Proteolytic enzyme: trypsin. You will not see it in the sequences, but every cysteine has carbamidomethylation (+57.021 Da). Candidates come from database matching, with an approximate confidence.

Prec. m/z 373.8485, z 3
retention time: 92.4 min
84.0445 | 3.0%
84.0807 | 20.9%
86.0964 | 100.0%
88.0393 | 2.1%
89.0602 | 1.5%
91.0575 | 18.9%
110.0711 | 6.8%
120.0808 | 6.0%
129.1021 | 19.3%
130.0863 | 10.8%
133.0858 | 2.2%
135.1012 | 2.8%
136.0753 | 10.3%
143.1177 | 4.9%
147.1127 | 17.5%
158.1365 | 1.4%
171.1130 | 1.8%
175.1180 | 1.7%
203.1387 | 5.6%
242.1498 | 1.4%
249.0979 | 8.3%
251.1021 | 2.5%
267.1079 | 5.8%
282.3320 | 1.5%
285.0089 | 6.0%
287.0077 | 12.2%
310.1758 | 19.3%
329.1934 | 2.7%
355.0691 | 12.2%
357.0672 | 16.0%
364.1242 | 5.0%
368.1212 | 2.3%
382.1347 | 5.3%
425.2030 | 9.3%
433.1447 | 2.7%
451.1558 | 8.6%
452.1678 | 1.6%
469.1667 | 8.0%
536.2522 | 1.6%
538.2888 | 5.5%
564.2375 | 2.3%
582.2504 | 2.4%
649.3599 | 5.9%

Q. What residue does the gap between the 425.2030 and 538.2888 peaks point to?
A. The residue mass of leucine or isoleucine (L/I) is 113.0841, which matches the gap of 113.0858.

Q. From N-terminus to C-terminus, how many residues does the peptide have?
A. 9 residues.

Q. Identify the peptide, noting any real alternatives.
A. EHDSLLDYK
Reliability: 99%
Alternatives: -

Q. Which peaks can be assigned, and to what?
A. immonium E-H2O 84.0445, immonium K-NH3 84.0807, immonium L/I 86.0964, immonium D 88.0393, immonium H 110.0711, y1-H2O 129.1021, y1-NH3 130.0863, immonium Y 136.0753, y1 147.1127, b2-H2O 249.0979, b2 267.1079, y2 310.1758, b3-H2O 364.1242, b3 382.1347, y3 425.2030, b4-H2O 451.1558, b4 469.1667, y4 538.2888, b5-H2O 564.2375, b5 582.2504